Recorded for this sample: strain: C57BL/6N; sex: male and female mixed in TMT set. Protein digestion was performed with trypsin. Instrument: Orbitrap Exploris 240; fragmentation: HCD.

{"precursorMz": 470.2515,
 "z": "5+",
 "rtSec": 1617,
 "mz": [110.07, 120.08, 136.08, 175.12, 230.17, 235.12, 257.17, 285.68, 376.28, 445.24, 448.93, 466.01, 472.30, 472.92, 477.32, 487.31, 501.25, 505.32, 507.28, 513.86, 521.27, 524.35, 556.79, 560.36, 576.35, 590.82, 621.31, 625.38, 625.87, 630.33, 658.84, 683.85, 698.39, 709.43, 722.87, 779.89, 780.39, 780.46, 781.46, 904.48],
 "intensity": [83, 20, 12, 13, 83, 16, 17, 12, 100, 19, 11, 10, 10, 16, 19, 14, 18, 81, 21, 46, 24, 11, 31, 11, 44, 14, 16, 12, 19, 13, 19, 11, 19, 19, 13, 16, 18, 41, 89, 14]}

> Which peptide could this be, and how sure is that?
(+229.16)-LGHETHHAFGQGGNVAEK(+229.16), probability 0.99

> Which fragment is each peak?
110.07 [imm H], 120.08 [imm F], 230.17 [whole tag], 376.28 [y1], 487.31 [y2-18], 501.25 [b12^3], 505.32 [y2], 507.28 [y8-18^2], 521.27 [b7^2], 556.79 [b8^2], 576.35 [y3], 630.33 [b9^2], 658.84 [b10^2], 722.87 [b11^2], 779.89 [b13^2], 780.39 [b13^2 M+1], 904.48 [b6]

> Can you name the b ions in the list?
b6, b7, b8, b9, b10, b11, b12 and b13.